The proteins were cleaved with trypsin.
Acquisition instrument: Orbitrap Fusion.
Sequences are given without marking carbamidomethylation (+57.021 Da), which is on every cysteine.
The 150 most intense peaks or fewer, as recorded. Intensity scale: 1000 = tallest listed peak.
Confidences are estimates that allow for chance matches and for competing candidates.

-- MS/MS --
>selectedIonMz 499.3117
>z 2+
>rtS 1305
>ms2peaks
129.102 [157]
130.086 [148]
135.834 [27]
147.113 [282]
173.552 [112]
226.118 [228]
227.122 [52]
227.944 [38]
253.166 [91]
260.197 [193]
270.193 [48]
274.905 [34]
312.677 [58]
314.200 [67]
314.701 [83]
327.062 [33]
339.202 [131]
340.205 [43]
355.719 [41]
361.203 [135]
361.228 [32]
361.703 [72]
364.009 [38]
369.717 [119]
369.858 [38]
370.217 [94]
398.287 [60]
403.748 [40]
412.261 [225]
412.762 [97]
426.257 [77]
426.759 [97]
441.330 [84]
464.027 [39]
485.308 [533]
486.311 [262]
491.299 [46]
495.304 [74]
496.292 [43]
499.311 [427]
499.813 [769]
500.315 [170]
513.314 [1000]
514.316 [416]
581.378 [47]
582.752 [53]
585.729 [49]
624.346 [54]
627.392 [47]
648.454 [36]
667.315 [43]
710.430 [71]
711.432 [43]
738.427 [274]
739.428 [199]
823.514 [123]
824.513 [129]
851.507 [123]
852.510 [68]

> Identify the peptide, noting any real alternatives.
LRKDPQIK [95%]

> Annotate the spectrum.
513.31,b4
485.31,y4
499.31,prec++
514.32,b4 13C
147.11,y1
738.43,b6
486.31,y4 13C
226.12,internal PQ
739.43,b6 13C
260.20,y2
129.10,y1-H2O
130.09,y1-NH3
361.20,b6-NH3++
339.20,internal PQI
824.51,a7 13C
851.51,b7
823.51,a7
369.72,b6++
370.22,b6++ 13C
253.17,b2-NH3
426.26,b7++
495.30,b4-H2O
361.70,b6-NH3++ 13C
710.43,a6
852.51,b7 13C
398.29,b3
227.12,internal PQ 13C
270.19,b2
711.43,a6 13C
496.29,b4-NH3
340.21,internal PQI 13C

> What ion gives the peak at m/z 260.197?
Peak at m/z 260.197, assigned y2: the last 2 residues (IK), charge 1+.